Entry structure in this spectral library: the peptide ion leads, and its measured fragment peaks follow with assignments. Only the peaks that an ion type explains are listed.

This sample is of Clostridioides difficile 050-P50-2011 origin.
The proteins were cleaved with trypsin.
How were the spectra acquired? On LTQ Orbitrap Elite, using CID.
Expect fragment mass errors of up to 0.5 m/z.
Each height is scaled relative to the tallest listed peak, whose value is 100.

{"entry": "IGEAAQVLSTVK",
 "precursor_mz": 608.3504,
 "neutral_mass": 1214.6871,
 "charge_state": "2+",
 "moz": [371.34, 434.34, 435.44, 442.37, 547.39, 548.48, 570.40, 599.17, 646.46, 669.50, 774.65, 775.54, 782.43, 845.57, 846.64, 916.67, 917.63],
 "RelativeIntensity": [24, 100, 13, 13, 59, 14, 14, 65, 26, 13, 67, 36, 50, 76, 14, 66, 25],
 "label": ["b4", "y4", "y4 13C", "b5", "y5", "y5 13C", "b6", "p-H2O++", "y6", "b7", "y7", "y7 13C", "b8", "y8", "y8 13C", "y9", "y9 13C"]}
Confidence: secure